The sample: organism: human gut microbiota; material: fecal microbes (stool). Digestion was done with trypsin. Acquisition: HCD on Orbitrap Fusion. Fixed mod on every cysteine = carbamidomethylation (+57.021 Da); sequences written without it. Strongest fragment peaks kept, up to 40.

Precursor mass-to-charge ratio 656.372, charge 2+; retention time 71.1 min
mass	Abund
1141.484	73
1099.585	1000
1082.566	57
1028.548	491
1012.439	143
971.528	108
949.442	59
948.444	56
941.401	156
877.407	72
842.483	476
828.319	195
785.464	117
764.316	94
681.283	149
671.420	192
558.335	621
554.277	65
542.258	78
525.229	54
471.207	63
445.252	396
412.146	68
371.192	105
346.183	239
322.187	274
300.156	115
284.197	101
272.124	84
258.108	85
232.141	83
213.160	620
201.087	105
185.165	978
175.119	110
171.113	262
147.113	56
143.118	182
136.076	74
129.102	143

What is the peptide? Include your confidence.
LVAGEGNILVNGR
Probability correct: 0.99

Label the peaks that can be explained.
y11: 1099.585
a2: 185.165
y5: 558.335
b2: 213.160
y10: 1028.548
y8: 842.483
y4: 445.252
int(VA): 171.113
y3: 346.183
y6: 671.420
int(VA-28): 143.118
y7: 785.464
y1: 175.119
y9: 971.528
b3: 284.197
int(AGE): 258.108
y2: 232.141
y11-17: 1082.566

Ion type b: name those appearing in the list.
b2 and b3.

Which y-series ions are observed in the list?
y1, y2, y3, y4, y5, y6, y7, y8, y9, y10 and y11.